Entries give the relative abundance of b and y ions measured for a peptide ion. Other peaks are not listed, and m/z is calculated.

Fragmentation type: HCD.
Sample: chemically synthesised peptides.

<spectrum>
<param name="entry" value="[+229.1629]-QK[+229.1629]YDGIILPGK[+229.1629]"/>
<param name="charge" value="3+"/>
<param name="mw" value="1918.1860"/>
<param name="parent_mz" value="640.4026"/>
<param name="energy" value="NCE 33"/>
<mz>265.679 322.221 358.247 376.276 433.297 439.779 497.292 525.803 530.350 582.345 638.887 643.434 695.429 756.518 781.490 926.624 1050.598 1163.682 1276.767 1389.851</mz>
<height>0.23 0.03 0.03 0.10 0.09 0.03 0.58 0.15 1.00 0.57 0.93 0.23 0.64 0.10 0.03 0.11 0.01 0.03 0.03 0.04</height>
<assignment>"y3++" "y4++" "b2++" "y1" "y2" "b3++" "b4++" "b5++" "y3" "b6++" "b7++" "y4" "b8++" "y5" "y10++" "y7" "b5" "b6" "b7" "b8"</assignment>
</spectrum>

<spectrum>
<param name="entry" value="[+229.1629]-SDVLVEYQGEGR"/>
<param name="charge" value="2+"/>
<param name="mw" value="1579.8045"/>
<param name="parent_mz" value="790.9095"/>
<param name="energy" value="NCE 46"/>
<mz>175.119 232.140 317.202 361.183 418.204 432.229 531.298 546.263 644.382 709.326 743.450 838.369 872.493 937.437 1050.521 1149.590</mz>
<height>0.20 0.27 0.12 0.02 0.06 1.00 0.50 0.03 0.46 0.09 0.15 0.02 0.09 0.02 0.02 0.04</height>
<assignment>"y1" "y2" "b1" "y3" "y4" "b2" "b3" "y5" "b4" "y6" "b5" "y7" "b6" "y8" "y9" "y10"</assignment>
</spectrum>

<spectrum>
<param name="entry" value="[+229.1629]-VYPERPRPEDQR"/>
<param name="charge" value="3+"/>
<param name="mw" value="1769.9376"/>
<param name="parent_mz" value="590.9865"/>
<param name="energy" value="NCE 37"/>
<mz>175.119 303.178 329.239 437.753 492.302 527.281 644.300 677.377 718.397 721.860 734.891 800.401</mz>
<height>0.17 1.00 0.08 0.10 0.10 0.10 0.07 0.06 0.10 0.05 0.54 0.06</height>
<assignment>"y1" "y2" "b1" "b5++" "b2" "y8++" "y5" "b9++" "b4" "y11++" "b10++" "y6"</assignment>
</spectrum>

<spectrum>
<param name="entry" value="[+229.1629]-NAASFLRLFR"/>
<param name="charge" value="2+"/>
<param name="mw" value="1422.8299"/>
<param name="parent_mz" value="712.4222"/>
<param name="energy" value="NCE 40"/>
<mz>175.119 322.187 344.213 415.250 435.271 486.287 495.290 540.819 551.832 573.319 625.366 720.388 833.472 938.557 989.573 1009.594 1080.631</mz>
<height>1.00 0.15 0.79 0.53 0.26 0.50 0.37 0.05 0.07 0.64 0.23 0.82 0.46 0.05 0.16 0.06 0.11</height>
<assignment>"y1" "y2" "b1" "b2" "y3" "b3" "b7++" "y9++" "b8++" "b4" "b9++" "b5" "b6" "y7" "b7" "y8" "y9"</assignment>
</spectrum>

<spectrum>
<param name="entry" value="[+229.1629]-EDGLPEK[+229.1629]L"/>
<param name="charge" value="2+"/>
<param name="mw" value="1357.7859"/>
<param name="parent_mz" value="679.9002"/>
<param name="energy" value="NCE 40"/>
<mz>358.231 474.240 489.360 531.261 614.353 618.402 644.345 715.455 741.398 828.539 870.441 885.561</mz>
<height>0.02 0.41 0.41 0.91 0.09 0.06 0.86 1.00 0.04 0.06 0.15 0.11</height>
<assignment>"y4++" "b2" "y2" "b3" "b7++" "y3" "b4" "y4" "b5" "y5" "b6" "y6"</assignment>
</spectrum>

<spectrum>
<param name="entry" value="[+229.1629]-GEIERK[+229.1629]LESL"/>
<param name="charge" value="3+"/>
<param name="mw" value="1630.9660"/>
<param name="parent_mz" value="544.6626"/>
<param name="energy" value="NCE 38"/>
<mz>132.102 219.134 287.192 407.735 416.234 487.813 529.318 552.335 608.877 658.361 673.398 818.518</mz>
<height>0.32 0.59 0.12 0.34 1.00 0.85 0.83 0.24 0.71 0.61 0.29 0.22</height>
<assignment>"y1" "y2" "b1" "b5++" "b2" "y6++" "b3" "y7++" "y8++" "b4" "y9++" "y5"</assignment>
</spectrum>

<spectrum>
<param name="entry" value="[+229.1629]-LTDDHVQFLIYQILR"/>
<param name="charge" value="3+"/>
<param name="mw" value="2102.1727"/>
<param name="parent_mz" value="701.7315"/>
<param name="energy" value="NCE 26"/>
<mz>175.119 288.203 343.254 401.287 406.211 455.745 519.775 529.346 559.329 593.309 597.356 646.890 649.851 674.356 706.393 715.419 772.933 787.924 805.493 811.415 851.954 908.496 910.483 918.577 965.038 1038.542 1065.646 1193.704 1292.772</mz>
<height>0.09 0.05 0.01 0.04 1.00 0.62 1.00 0.12 0.36 0.77 0.03 0.02 0.62 0.25 0.29 0.08 0.38 0.08 0.46 0.29 0.10 0.06 0.13 0.37 0.04 0.01 0.49 0.53 0.09</height>
<assignment>"y1" "y2" "b1" "y3" "b5++" "b6++" "b7++" "y4" "b3" "b8++" "y9++" "y10++" "b9++" "b4" "b10++" "y11++" "y12++" "b11++" "y6" "b5" "b12++" "b13++" "b6" "y7" "b14++" "b7" "y8" "y9" "y10"</assignment>
</spectrum>